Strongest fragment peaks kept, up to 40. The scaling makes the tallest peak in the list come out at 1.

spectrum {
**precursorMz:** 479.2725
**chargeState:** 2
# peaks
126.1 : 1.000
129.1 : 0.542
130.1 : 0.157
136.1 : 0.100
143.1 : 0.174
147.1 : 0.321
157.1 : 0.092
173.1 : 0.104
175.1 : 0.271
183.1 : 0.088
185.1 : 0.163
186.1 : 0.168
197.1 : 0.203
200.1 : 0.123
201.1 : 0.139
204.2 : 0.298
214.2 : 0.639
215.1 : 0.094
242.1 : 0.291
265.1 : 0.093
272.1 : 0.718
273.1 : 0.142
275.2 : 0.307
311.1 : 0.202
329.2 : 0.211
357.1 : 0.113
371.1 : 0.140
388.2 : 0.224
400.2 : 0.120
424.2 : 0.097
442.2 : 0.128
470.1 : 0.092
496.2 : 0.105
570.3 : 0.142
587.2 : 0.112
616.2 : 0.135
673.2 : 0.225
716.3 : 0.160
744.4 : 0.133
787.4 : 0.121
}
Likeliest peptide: K(+42.01)AEAQIAGK
Chance of being right: 0.90
Runners-up: (+42.01)-KAEAQIAGK, 0.10
The fragments leave the site open.
Calculated monoisotopic mass: 956.5291 Da
Precursor error: +1.4 ppm
Bonds covered: 8 of 8
Protein match: Aspartate aminotransferase, mitochondrial (Got2, P00507)
Location: 82-90
Species: Rattus norvegicus
Neutral mass: 956.530 Da
Stretches of unproven order: none
Annotation (top candidate): 129.1 y1-18; 143.1 a1; 147.1 y1; 186.1 y2-18; 204.2 y2; 214.2 a2; 242.1 b2; 275.2 y3; 371.1 b3; 388.2 y4; 424.2 b4-18; 442.2 b4; 470.1 prec-18^2; 570.3 b5; 587.2 y6; 716.3 y7; 787.4 y8

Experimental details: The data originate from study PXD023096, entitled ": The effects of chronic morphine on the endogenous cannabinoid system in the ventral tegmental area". The sample is from Rattus norvegicus. Sample conditions: strain: Sprague Dawley; material: ventral tegmental area tissue; extract: RIPA lysate, SDS-PAGE in-gel trypsin digest. Measurements were performed with Orbitrap Fusion Lumos as the instrument. The fragment scans are low resolution (about ±0.5 m/z).